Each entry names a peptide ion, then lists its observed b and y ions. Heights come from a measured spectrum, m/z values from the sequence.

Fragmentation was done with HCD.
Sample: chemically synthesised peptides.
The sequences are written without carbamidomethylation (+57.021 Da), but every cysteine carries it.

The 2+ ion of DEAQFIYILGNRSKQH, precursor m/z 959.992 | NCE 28
156.08 59 y1
245.08 39 b2
284.14 15 y2
316.11 29 b3
412.23 5 y3
444.17 48 b4
499.26 7 y4
526.80 2 y9²⁺
591.24 67 b5
608.33 8 y10²⁺
655.36 6 y5
664.88 11 y11²⁺
704.33 32 b6
738.41 23 y12²⁺
769.41 12 y6
802.44 20 y13²⁺
818.43 3 b14²⁺
826.43 84 y7
837.96 27 y14²⁺
867.39 20 b7
882.46 40 b15²⁺
902.48 21 y15²⁺
939.51 74 y8
980.47 13 b8
1052.60 47 y9
1093.56 4 b9
1215.66 100 y10
1328.74 36 y11
1420.72 4 b12
1475.81 21 y12
1507.75 2 b13
1603.87 2 y13
1635.85 14 b14
1763.91 13 b15

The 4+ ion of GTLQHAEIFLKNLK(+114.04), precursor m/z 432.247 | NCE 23
131.08 57 y1²⁺
159.08 46 b2
244.65 2 y3²⁺
261.16 30 y1
292.85 2 y6³⁺
365.23 9 y5²⁺
369.18 5 b7²⁺
374.24 8 y2
425.72 3 b8²⁺
438.77 18 y6²⁺
442.92 10 y10³⁺
485.61 65 y11³⁺
488.28 6 y3
489.28 5 b13³⁺
495.31 4 y7²⁺
523.30 100 y12³⁺
537.28 3 b5
556.99 8 y13³⁺
595.35 3 y9²⁺
616.38 24 y4
663.88 28 y10²⁺
676.87 3 b12²⁺
729.46 17 y5
737.36 12 b7
850.44 5 b8
876.53 5 y6
997.51 2 b9

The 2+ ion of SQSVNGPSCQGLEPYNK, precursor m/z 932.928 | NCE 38
147.11 6 y1
216.10 59 b2
261.16 49 y2
303.13 27 b3
424.22 14 y3
521.27 100 y4
573.26 3 b6
646.80 3 y11²⁺
650.31 11 y5
763.40 3 y6
820.42 16 y7
948.48 2 y8
1108.51 4 y9
1195.54 3 y10
1292.59 6 y11
1349.62 7 y12
1463.66 4 y13

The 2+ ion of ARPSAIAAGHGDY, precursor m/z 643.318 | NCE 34
182.08 14 y1
228.15 22 b2
297.11 2 y2
298.68 1 b6²⁺
334.20 6 b7²⁺
369.72 3 b8²⁺
398.23 2 b9²⁺
412.23 2 b4
466.76 27 b10²⁺
483.27 8 b5
491.19 21 y4
495.27 26 b11²⁺
529.75 2 y11²⁺
548.21 11 y5
552.78 66 b12²⁺
596.35 15 b6
619.25 7 y6
667.39 21 b7
690.28 7 y7
738.43 23 b8
795.45 100 b9
803.37 1 y8
932.51 5 b10
961.44 1 y10
1058.49 5 y11

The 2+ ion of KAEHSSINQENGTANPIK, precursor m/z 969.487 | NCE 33
147.11 31 y1
357.25 100 y3
466.24 42 b4
471.29 16 y4
542.33 16 y5
553.27 12 b5
640.30 8 b6
753.39 17 b7
791.37 30 b15²⁺
805.40 30 y15²⁺
814.44 17 y8
869.92 11 y16²⁺
896.43 10 b17²⁺
943.48 17 y9
995.49 14 b9
1071.54 10 y10
1185.59 35 y11
1298.67 11 y12
1385.70 13 y13
1472.73 13 y14
1581.73 14 b15

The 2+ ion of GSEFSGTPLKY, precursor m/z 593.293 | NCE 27
145.06 22 b2
182.08 29 y1
274.10 35 b3
310.18 54 y2
311.18 6 y5²⁺
421.17 11 b4
423.26 5 y3
456.74 4 y8²⁺
502.76 1 b10²⁺
508.20 10 b5
520.31 92 y4
564.78 1 y10²⁺
565.23 2 b6
621.36 12 y5
666.27 11 b7
678.38 45 y6
763.33 1 b8
765.41 100 y7
876.41 13 b9
912.48 78 y8
1004.50 3 b10
1041.53 14 y9